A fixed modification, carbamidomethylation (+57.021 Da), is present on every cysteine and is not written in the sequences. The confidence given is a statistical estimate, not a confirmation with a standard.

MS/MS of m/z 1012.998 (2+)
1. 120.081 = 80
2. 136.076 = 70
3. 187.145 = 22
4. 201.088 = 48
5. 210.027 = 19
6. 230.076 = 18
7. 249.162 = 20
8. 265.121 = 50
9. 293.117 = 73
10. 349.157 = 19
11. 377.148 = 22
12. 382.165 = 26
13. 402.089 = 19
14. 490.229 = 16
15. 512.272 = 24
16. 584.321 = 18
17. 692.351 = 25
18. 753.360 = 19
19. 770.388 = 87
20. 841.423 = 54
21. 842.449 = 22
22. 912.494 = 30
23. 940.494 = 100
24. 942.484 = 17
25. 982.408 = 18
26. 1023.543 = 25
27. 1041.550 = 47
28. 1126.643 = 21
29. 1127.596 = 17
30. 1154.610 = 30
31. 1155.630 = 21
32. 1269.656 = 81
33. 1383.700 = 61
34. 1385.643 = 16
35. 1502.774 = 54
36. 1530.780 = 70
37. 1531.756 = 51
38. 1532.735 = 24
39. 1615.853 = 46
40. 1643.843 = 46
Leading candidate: IAENRADAVTLDGGFIYEA
Certainty: secure
Elemental formula: C89H137N23O31
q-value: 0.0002
Source protein: Lactotransferrin (LTF, P02788)
Organism: Homo sapiens
Observed mass: 2023.981 Da
Peak labels: 120.081 [F immonium], 136.076 [Y immonium], 201.088 [y2-H2O+], 265.121 [internal YE-CO], 293.117 [internal YE], 377.148 [internal DGGF], 382.165 [y3+], 512.272 [b10-H2O++], 584.321 [b5+], 692.351 [b14++], 753.360 [b7-NH3+], 770.388 [b7+], 841.423 [b8+], 912.494 [a9+], 940.494 [b9+], 1023.543 [b10-H2O+], 1041.550 [b10+], 1269.656 [b12+], 1383.700 [b14+], 1502.774 [a15+], 1530.780 [b15+], 1615.853 [a16+], 1643.843 [b16+]

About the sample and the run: organism=Homo sapiens. Sample details: material: tear fluid; extract: endogenous peptides (10 kDa filtrate). Note that the peptides were measured with no protease digestion. Spectra were recorded on Orbitrap Eclipse using HCD fragmentation.